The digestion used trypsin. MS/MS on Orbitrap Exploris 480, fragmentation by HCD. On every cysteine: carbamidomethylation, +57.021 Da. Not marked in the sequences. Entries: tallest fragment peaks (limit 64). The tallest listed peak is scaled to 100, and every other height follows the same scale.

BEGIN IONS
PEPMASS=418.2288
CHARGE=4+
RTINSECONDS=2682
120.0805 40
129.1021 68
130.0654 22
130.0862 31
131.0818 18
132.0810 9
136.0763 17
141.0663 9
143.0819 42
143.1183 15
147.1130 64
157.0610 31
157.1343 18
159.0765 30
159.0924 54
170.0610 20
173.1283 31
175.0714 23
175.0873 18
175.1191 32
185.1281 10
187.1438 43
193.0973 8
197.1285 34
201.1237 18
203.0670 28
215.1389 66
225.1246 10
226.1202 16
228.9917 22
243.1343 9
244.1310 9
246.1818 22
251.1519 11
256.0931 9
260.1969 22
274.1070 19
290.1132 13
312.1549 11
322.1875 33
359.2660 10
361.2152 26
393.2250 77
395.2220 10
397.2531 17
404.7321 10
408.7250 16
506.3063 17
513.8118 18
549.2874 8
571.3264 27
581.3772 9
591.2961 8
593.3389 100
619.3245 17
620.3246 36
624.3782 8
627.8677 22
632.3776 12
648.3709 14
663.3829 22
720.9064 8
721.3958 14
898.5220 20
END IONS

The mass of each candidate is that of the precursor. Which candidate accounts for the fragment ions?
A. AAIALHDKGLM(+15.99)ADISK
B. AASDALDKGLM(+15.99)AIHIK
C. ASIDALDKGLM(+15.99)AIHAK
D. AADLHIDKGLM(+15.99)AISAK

B; AASDALDKGLM(+15.99)AIHIK. b and y ions with a match: 2 for A, 11 for B, 2 for C and 3 for D.

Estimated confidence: high
Matched peaks:
- y1-H2O, 129.1021
- y1-NH3, 130.0862
- b2, 143.0819
- y1, 147.1130
- y2, 260.1969
- y3, 397.2531
- y9++, 513.8118
- y10++, 571.3264
- y5, 581.3772
- y11++, 627.8677
- y12++, 663.3829
- y13++, 720.9064
- y8, 898.5220